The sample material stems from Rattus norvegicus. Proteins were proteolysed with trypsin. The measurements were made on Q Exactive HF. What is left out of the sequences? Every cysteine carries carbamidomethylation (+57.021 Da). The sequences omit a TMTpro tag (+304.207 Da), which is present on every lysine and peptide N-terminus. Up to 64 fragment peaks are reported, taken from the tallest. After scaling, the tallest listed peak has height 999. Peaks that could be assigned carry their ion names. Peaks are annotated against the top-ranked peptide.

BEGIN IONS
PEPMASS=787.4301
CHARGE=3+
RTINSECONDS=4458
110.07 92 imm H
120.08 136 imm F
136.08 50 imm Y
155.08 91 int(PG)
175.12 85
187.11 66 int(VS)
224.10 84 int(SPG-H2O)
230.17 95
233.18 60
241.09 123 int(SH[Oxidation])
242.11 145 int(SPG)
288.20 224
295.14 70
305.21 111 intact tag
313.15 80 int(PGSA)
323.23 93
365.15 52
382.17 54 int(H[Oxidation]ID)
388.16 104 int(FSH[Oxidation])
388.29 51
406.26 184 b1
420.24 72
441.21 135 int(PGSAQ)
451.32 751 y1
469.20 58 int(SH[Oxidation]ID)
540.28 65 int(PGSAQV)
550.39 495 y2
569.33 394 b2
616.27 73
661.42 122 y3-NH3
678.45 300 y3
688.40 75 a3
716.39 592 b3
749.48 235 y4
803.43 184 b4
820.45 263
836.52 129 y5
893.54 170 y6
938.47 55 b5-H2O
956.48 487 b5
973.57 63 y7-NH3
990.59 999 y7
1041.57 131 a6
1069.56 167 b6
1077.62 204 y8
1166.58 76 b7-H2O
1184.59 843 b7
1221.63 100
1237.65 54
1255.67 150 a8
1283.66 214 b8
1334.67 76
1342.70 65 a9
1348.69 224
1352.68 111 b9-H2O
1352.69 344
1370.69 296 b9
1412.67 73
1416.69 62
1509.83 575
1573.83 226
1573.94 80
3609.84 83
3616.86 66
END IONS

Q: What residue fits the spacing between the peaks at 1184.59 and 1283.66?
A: The residue matching the gap of 99.07 is valine (V), residue mass 99.07.

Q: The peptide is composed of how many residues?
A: Length: 16 residues.

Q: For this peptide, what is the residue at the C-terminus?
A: The residue is lysine (K).

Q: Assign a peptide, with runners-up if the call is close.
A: TYFSH[Oxidation]IDVSPGSAQVK, probability 90%